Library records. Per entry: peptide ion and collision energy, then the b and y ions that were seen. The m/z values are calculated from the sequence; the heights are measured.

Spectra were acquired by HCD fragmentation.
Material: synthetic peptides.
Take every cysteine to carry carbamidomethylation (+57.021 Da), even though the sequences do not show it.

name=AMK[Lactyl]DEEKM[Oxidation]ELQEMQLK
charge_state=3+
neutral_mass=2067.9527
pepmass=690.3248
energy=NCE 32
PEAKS
147.113/100 [y1]
203.085/23 [b2]
260.197/21 [y2]
388.255/22 [y3]
452.708/22 [b7²⁺]
519.296/23 [y4]
583.283/22 [y9²⁺]
590.747/17 [b9²⁺]
648.339/36 [y5]
776.313/18 [b6]
776.397/65 [y6]
889.481/18 [y7]
904.408/35 [b7]
933.945/17 [y14²⁺]
1018.524/9 [y8]
1051.443/9 [b8]
1165.559/4 [y9]
1180.486/20 [b9]
1293.570/3 [b10]
1551.739/5 [y12]

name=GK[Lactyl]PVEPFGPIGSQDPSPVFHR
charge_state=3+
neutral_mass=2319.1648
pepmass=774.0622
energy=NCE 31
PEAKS
175.119/92 [y1]
258.145/80 [b2]
312.178/40 [y2]
328.187/14 [y5²⁺]
355.198/9 [b3]
420.230/8 [y7²⁺]
459.246/19 [y3]
558.315/18 [y4]
583.309/25 [b5]
655.367/34 [y5]
718.868/21 [y13²⁺]
742.399/22 [y6]
747.378/27 [y14²⁺]
820.913/2 [y15²⁺]
839.452/100 [y7]
869.439/53 [y16²⁺]
881.936/2 [b17²⁺]
931.470/2 [b18²⁺]
933.960/31 [y17²⁺]
954.479/28 [y8]
983.495/4 [y18²⁺]
1032.021/35 [y19²⁺]
1169.570/9 [y10]
1226.591/25 [y11]
1861.933/4 [b18]

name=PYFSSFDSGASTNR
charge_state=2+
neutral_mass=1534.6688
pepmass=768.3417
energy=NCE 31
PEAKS
175.119/19 [y1]
261.123/100 [b2]
289.162/4 [y2]
390.210/6 [y3]
404.183/1 [y8²⁺]
408.192/26 [b3]
477.242/9 [y4]
477.717/2 [y9²⁺]
495.224/9 [b4]
521.233/1 [y10²⁺]
548.279/7 [y5]
582.256/5 [b5]
605.300/14 [y6]
638.284/1 [y12²⁺]
692.332/35 [y7]
719.815/2 [y13²⁺]
807.359/33 [y8]
844.351/2 [b7]
954.428/23 [y9]
1041.460/35 [y10]
1128.492/58 [y11]
1247.521/1 [b12]
1275.560/65 [y12]
1361.564/1 [b13]
1438.623/19 [y13]

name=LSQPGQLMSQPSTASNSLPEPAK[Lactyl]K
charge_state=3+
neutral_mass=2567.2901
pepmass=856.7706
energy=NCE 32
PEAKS
147.113/14 [y1]
201.123/3 [b2]
329.182/7 [b3]
347.229/9 [y2]
371.211/16 [y6²⁺]
418.266/3 [y3]
427.753/2 [y7²⁺]
471.269/1 [y8²⁺]
483.256/6 [b5]
515.319/62 [y4]
607.325/1 [y11²⁺]
611.315/9 [b6]
644.361/7 [y5]
724.399/10 [b7]
741.414/100 [y6]
749.891/10 [y14²⁺]
854.498/17 [y7]
855.439/8 [b8]
941.530/12 [y8]
1055.573/6 [y9]
1070.530/11 [b10]
1120.565/1 [y21²⁺]
1142.605/13 [y10]
1167.583/3 [b11]
1184.594/2 [y22²⁺]
1213.642/6 [y11]
1314.690/3 [y12]
1401.722/2 [y13]
1498.775/8 [y14]
1513.732/1 [b15]
1627.774/1 [b16]
1827.891/1 [b18]
1844.906/1 [y17]

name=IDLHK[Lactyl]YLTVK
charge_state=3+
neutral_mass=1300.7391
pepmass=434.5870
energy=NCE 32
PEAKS
147.113/100 [y1]
229.118/4 [b2]
240.134/1 [b4²⁺]
246.181/7 [y2]
340.192/1 [b5²⁺]
342.202/1 [b3]
347.229/3 [y3]
460.313/3 [y4]
480.779/21 [y7²⁺]
537.321/7 [y8²⁺]
594.835/23 [y9²⁺]
679.377/1 [b5]
823.492/9 [y6]
842.441/4 [b6]
955.525/1 [b7]
960.551/2 [y7]

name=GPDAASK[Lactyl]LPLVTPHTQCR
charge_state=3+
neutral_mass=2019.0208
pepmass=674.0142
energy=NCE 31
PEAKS
155.081/64 [b2]
175.119/60 [y1]
270.108/100 [b3]
341.146/52 [b4]
350.169/7 [b7²⁺]
406.711/3 [b8²⁺]
412.183/18 [b5]
455.237/3 [b9²⁺]
499.215/2 [b6]
699.331/3 [b7]
804.930/12 [y13²⁺]
812.415/6 [b8]
899.415/2 [y7]
909.468/8 [b9]
1022.552/18 [b10]

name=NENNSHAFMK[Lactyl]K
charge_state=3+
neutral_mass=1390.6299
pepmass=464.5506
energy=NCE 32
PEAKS
147.113/100 [y1]
239.638/1 [y3²⁺]
244.093/4 [b2]
347.229/23 [y2]
348.691/3 [y5²⁺]
358.136/2 [b3]
417.221/9 [y6²⁺]
460.737/11 [y7²⁺]
478.269/24 [y3]
517.758/11 [y8²⁺]
574.779/12 [y9²⁺]
625.338/12 [y4]
639.301/9 [y10²⁺]
696.375/17 [y5]
833.434/5 [y6]
914.375/1 [b8]
920.466/3 [y7]

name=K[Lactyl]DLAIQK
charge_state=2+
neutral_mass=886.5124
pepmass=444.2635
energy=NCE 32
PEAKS
147.113/100 [y1]
230.150/1 [y4²⁺]
275.171/34 [y2]
307.181/3 [b5²⁺]
316.150/21 [b2]
371.211/17 [b6²⁺]
388.255/20 [y3]
429.234/16 [b3]
459.293/8 [y4]
500.271/11 [b4]
572.377/11 [y5]
613.356/12 [b5]
741.414/3 [b6]